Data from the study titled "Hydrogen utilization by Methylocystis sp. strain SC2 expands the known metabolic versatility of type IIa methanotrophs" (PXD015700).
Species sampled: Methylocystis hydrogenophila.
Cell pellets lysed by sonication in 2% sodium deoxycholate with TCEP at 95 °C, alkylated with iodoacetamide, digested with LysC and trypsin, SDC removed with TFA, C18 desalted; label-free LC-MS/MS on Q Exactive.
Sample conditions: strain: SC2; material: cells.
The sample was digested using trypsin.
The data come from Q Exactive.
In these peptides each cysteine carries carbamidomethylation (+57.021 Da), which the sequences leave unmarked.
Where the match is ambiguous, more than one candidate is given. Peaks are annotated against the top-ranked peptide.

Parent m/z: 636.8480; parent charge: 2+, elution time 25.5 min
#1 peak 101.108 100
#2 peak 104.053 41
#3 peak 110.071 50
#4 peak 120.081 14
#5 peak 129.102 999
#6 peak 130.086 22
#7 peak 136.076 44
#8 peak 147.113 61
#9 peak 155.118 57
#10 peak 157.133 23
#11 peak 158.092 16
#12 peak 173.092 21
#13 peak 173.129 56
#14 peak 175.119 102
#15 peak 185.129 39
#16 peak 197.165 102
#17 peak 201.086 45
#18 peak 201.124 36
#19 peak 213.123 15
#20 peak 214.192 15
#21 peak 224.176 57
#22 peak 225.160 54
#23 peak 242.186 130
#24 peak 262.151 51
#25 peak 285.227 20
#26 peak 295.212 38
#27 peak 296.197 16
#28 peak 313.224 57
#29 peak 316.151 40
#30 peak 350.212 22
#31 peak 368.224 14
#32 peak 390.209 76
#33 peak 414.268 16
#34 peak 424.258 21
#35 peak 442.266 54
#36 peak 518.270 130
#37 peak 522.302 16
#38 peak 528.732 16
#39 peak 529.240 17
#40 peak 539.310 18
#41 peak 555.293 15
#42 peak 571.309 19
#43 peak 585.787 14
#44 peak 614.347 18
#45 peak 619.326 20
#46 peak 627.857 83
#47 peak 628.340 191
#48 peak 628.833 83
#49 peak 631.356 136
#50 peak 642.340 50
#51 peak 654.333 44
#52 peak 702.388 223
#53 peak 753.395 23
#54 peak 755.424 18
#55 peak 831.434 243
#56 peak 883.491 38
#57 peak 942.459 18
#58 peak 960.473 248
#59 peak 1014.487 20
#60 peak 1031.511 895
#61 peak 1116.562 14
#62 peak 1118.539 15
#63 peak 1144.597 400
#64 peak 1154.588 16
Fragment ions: [(175.119, "y1"), (262.151, "y2"), (390.209, "y3"), (518.270, "y4"), (631.356, "y5"), (702.388, "y6"), (831.434, "y7"), (960.473, "y8"), (1031.511, "y9"), (1144.597, "y10"), (242.186, "b2"), (313.224, "b3"), (442.266, "b4"), (571.309, "b5"), (642.340, "b6"), (755.424, "b7"), (883.491, "b8"), (158.092, "y1-NH3"), (942.459, "y8-H2O"), (1014.487, "y9-NH3"), (224.176, "b2-H2O"), (225.160, "b2-NH3"), (295.212, "b3-H2O"), (296.197, "b3-NH3"), (424.258, "b4-H2O"), (101.108, "a1"), (214.192, "a2"), (285.227, "a3"), (414.268, "a4"), (614.347, "a6"), (628.340, "p-NH3++"), (157.133, "int LA-CO"), (173.092, "int AE-CO"), (185.129, "int LA"), (201.086, "int AE")]
Candidate: KLAEEALQQSR
Confidence: firm
Elemental formula: C53H93N17O19
Monoisotopic mass: 1271.6834 Da
Mass error: -1.5 ppm
Cleavages seen: 10 of 10
From protein: histidine kinase (F7D13_07275, A0ABX6EKB4)
Observed mass: 1271.681 Da
Residues whose order the peaks leave open: none